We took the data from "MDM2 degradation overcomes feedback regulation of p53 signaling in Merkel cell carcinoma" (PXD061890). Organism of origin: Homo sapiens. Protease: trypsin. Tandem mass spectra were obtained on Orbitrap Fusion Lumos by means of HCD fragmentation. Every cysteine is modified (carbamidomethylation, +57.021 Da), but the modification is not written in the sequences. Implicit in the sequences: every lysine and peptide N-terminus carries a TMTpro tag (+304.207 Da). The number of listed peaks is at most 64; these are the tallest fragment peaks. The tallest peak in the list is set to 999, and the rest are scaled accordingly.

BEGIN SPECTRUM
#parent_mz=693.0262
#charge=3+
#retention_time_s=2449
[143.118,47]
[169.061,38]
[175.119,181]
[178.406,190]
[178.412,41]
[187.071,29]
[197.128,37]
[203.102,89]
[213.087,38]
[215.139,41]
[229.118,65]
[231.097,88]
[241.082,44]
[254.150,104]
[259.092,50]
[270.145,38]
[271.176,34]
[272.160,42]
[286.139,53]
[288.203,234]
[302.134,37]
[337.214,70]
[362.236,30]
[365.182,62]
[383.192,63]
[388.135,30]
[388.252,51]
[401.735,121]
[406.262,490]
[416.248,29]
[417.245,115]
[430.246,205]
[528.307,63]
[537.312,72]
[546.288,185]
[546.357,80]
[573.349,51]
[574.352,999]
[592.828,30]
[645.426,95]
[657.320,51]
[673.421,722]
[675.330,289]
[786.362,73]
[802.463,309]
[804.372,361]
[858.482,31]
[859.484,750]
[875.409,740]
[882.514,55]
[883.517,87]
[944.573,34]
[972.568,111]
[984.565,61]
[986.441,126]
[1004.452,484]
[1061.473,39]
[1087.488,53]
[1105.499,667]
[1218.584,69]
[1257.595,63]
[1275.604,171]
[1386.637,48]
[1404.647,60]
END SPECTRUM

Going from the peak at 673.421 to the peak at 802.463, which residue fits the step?
Spacing 129.042 -> glutamate (E), residue mass 129.043.

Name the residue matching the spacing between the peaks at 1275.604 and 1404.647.
That is a gap of 129.043, so it matches glutamate (E) (residue mass 129.043).

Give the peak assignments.
| m/z | ion |
|---|---|
| 175.119 | y(1) |
| 288.203 | y(2) |
| 417.245 | y(3) |
| 546.288 | y(4) |
| 675.330 | y(5) |
| 804.372 | y(6) |
| 875.409 | y(7) |
| 1004.452 | y(8) |
| 1105.499 | y(9) |
| 1218.584 | y(10) |
| 1275.604 | y(11) |
| 1404.647 | y(12) |
| 406.262 | b(1) |
| 574.352 | b(3) |
| 673.421 | b(4) |
| 802.463 | b(5) |
| 859.484 | b(6) |
| 972.568 | b(7) |
| 271.176 | y(2)-NH3 |
| 657.320 | y(5)-H2O |
| 786.362 | y(6)-H2O |
| 986.441 | y(8)-H2O |
| 1087.488 | y(9)-H2O |
| 1257.595 | y(11)-H2O |
| 1386.637 | y(12)-H2O |
| 546.357 | a(3) |
| 645.426 | a(4) |
| 944.573 | a(7) |
| 169.061 | internal EG-H2O |
| 187.071 | internal EG |
| 197.128 | internal LT-H2O |
| 203.102 | internal TE-CO |
| 213.087 | internal TE-H2O |
| 215.139 | internal LT |
| 229.118 | internal VE |
| 231.097 | internal TE |
| 241.082 | internal EE-H2O |
| 254.150 | internal GLT-H2O |
| 259.092 | internal EE |
| 272.160 | internal GLT |
| 286.139 | internal VEG |
| 302.134 | internal TEA |
| 388.135 | internal EEE |

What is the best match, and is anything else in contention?
TPAVEGLTEAEEEELR
Match confidence: very high